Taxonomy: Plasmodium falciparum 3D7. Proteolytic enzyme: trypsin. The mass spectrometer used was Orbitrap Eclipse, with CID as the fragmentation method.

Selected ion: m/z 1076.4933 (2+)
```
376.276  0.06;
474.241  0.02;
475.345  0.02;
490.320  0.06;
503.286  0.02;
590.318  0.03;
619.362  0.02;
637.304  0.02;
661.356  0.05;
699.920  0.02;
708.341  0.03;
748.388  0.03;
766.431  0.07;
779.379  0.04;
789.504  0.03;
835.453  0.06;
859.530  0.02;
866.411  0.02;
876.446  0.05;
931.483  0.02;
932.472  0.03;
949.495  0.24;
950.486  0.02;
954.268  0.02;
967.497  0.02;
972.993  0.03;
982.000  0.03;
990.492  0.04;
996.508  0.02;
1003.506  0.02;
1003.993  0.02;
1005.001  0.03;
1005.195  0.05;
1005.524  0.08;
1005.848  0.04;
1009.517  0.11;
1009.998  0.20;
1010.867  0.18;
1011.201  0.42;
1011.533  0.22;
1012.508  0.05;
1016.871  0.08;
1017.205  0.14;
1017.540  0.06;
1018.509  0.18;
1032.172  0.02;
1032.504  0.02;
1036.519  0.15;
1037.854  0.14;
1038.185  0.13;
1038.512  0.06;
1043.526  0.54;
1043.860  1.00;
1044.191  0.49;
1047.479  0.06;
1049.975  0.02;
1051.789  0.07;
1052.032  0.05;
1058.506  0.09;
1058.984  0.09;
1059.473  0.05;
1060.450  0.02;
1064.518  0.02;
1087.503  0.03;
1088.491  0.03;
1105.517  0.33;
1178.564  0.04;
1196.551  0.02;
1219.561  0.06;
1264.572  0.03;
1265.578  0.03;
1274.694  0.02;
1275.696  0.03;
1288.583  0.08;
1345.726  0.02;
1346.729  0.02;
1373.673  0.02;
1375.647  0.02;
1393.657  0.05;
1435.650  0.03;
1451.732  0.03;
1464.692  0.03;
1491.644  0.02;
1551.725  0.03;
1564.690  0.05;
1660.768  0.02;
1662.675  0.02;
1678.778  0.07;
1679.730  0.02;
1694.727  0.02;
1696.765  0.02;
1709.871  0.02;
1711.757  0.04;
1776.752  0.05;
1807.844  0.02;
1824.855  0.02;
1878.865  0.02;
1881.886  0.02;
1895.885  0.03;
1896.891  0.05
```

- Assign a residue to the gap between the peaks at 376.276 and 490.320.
  For a gap of 114.044, the match is asparagine (N), with residue mass 114.043.

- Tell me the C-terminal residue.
  Lysine, symbol K.

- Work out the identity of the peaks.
    376.276 y1
  490.320 y2
  503.286 b2
  590.318 b3
  619.362 y3
  661.356 b4
  748.388 b5
  766.431 y4
  835.453 y5-H3PO4
  876.446 b6
  949.495 y6-H3PO4
  990.492 b7
  1047.479 y6
  1064.518 y7-H3PO4
  1087.503 b8-H2O
  1088.491 b8-NH3
  1105.517 b8
  1178.564 y8-H3PO4
  1219.561 b9
  1288.583 b10-H3PO4
  1393.657 y10-H3PO4
  1435.650 b11-H3PO4
  1464.692 y11-H3PO4
  1491.644 y10
  1551.725 y12-H3PO4
  1564.690 b12-H3PO4
  1662.675 b12
  1711.757 y13-H3PO4

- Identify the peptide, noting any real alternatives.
  [+229.1629]-LC[+57.0215]SASQNDNS[+79.9663]FENK[+229.1629], probability 0.99